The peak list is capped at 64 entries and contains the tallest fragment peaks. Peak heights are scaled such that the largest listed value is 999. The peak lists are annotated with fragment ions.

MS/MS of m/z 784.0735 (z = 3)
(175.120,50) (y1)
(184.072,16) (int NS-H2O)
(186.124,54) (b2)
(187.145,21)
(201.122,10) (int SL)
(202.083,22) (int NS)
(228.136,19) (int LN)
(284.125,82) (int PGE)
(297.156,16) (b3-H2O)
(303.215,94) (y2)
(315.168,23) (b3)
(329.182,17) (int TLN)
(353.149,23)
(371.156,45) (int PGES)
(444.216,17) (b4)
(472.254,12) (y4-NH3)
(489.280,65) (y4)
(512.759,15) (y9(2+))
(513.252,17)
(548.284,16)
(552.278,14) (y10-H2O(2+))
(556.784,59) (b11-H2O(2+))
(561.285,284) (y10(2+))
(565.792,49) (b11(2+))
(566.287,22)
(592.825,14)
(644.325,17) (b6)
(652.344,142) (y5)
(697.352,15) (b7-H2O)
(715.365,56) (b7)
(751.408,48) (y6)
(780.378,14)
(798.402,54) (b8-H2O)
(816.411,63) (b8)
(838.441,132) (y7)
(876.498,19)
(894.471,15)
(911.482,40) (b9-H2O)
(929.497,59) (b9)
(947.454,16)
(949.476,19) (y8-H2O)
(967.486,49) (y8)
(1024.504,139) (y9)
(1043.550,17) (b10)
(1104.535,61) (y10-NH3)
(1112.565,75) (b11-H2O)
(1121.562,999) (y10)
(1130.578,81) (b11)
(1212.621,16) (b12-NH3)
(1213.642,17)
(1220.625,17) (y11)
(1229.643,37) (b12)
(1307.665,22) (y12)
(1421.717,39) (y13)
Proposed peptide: GKEESLATLNSVPGESVYGEKR (almost certain)
Modified residues: none; Mass error: +7.4 ppm; Explained intensity: 94%; Bond coverage: 18 of 21; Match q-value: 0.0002; Precursor neutral mass: 2349.199 Da

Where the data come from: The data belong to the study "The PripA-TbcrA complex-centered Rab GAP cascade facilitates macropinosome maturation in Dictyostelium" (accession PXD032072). The sample was taken from Dictyostelium discoideum. The digesting enzyme was trypsin. Fragmentation was carried out by HCD, with Q Exactive as the instrument.